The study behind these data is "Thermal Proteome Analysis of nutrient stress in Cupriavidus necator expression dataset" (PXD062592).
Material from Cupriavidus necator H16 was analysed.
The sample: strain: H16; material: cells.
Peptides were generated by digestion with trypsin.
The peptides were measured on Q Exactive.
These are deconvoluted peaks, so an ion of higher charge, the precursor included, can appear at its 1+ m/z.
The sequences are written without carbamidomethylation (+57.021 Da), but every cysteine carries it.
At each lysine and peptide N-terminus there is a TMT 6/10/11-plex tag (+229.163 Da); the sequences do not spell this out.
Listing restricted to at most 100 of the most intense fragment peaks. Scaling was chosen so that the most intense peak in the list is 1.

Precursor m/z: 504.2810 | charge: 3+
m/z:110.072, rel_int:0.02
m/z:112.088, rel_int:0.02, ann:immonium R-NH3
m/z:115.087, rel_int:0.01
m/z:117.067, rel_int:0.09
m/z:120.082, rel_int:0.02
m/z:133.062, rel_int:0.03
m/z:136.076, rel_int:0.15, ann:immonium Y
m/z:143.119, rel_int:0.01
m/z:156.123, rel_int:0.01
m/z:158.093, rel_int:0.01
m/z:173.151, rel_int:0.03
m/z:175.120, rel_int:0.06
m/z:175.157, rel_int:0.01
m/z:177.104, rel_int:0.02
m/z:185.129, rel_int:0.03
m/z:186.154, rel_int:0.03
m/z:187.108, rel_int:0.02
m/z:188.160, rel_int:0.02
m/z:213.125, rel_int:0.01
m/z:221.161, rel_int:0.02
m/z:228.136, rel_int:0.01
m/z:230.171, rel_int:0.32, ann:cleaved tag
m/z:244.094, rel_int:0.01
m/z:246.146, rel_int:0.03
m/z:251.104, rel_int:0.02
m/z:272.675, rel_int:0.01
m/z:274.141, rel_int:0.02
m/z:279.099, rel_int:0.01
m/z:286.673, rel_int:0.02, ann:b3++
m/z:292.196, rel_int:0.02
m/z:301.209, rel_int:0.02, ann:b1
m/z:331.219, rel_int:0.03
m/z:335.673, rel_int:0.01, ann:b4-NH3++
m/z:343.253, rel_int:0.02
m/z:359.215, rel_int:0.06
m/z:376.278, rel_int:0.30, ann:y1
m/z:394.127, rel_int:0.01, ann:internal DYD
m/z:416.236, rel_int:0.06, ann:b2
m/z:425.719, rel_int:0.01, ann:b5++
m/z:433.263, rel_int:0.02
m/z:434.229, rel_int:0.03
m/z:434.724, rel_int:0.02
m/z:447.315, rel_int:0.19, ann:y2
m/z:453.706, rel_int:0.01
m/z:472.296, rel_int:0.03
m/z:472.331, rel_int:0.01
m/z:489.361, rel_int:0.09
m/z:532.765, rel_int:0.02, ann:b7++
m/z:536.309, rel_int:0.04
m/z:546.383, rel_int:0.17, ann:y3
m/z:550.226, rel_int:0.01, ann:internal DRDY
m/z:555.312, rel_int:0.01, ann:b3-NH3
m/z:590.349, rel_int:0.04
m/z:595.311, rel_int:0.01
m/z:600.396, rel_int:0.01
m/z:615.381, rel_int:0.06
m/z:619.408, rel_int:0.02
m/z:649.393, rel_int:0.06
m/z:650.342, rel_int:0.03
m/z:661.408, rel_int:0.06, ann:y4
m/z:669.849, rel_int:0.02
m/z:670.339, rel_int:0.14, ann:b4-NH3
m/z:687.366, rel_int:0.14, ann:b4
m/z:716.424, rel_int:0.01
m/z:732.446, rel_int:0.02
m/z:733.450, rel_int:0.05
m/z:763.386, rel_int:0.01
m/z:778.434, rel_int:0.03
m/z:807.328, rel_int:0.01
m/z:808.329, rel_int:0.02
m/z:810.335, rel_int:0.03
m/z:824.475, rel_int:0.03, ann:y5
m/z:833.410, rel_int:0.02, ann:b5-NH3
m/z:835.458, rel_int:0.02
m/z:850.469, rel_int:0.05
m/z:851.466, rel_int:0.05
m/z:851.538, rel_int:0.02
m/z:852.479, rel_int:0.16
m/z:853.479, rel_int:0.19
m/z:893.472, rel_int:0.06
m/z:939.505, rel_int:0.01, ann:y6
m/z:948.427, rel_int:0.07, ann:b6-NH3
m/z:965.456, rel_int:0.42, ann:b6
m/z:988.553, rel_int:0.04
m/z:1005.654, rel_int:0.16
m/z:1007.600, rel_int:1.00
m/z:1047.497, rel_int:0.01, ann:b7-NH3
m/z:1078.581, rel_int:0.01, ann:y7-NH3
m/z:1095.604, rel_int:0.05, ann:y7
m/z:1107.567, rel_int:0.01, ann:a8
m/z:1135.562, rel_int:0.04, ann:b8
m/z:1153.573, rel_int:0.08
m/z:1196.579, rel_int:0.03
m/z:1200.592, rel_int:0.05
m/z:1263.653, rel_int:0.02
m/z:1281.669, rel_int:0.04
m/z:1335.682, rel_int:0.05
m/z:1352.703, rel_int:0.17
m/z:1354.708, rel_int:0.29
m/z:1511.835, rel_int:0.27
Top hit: ADRDYDVAK (secure, 99%)
PTMs: only the fixed ones
Formula: C60[13C]8H109N15[15N]2O21
Calculated mass: 1509.8193 Da
Precursor mass error: +1.2 ppm
Explained intensity: 36%
Bonds covered: 8 of 8
Protein's organism: Cupriavidus necator
Order not fixed by the main ion series: none